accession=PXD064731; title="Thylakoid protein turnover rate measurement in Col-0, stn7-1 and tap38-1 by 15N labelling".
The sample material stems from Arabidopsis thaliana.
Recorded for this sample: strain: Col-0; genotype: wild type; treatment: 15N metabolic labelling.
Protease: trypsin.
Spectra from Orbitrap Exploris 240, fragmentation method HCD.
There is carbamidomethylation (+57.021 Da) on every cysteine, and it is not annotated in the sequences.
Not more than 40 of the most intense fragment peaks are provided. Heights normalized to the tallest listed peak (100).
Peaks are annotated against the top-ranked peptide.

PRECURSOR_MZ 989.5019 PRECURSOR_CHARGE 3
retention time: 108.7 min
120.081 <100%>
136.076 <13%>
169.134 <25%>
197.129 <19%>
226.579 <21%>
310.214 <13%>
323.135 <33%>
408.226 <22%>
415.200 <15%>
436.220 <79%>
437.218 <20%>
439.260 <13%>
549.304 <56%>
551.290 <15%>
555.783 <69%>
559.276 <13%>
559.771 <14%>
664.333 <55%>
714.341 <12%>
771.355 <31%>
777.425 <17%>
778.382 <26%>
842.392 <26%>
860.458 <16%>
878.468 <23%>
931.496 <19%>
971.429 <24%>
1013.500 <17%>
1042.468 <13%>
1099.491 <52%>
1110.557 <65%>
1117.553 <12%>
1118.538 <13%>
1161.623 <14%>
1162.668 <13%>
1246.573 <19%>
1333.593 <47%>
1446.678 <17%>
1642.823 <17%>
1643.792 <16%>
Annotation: F immonium (120.081), b4-17 (436.220), b5-17 (549.304), b6-17 (664.333), y11 (1099.491), y13 (1333.593), b3-17 (323.135), y7 (771.355), y8 (842.392), int(PV-28) (169.134), y9 (971.429), b8-17 (878.468), int(PV) (197.129), y12 (1246.573), b7-17 (777.425), y14 (1446.678), y16 (1642.823), b11-18 (1162.668), Y immonium (136.076), y10 (1042.468), int(PVI) (310.214), y6 (714.341)
Ranking: {"QNPLIDITATLGSPVISFGAEAGYDTTSK": 0.90}
PTMs: none
Calculated monoisotopic mass: 2965.4920 Da
Share of listed intensity explained: 64%
Bonds covered: 10 of 28
Observed mass: 2965.484 Da
Stretches of unproven order: Q1-S13, P14-V15, Y24-K29